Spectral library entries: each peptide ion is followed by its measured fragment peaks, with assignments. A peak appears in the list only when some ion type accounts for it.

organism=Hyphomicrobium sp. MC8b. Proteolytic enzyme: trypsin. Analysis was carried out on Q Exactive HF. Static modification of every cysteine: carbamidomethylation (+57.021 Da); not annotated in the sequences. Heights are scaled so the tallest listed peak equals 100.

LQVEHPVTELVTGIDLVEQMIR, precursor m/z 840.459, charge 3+
	175.12=40 = y1
	201.12=17 = VT internal
	229.12=17 = VE internal
	242.15=32 = b2
	286.14=16 = GID internal
	288.20=18 = y2
	341.22=8 = b3
	387.19=25 = TGID internal
	419.24=14 = y3
	427.22=8 = PVTE internal
	517.27=16 = b9 2+
	530.28=7 = y4-NH3
	547.30=35 = y4
	573.81=7 = b10 2+
	579.32=15 = a5
	607.32=33 = b5
	676.34=61 = y5
	775.41=78 = y6
	803.44=15 = b7
	886.47=8 = b8-H2O
	888.50=64 = y7
	904.49=7 = b8
	1003.52=100 = y8
	1015.53=17 = b9-H2O
	1033.53=72 = b9
	1116.61=22 = y9
	1118.62=13 = a10
	1146.61=60 = b10
	1173.63=55 = y10
	1245.68=30 = b11
	1274.68=51 = y11
	1403.75=13 = b13
Confidence: 99%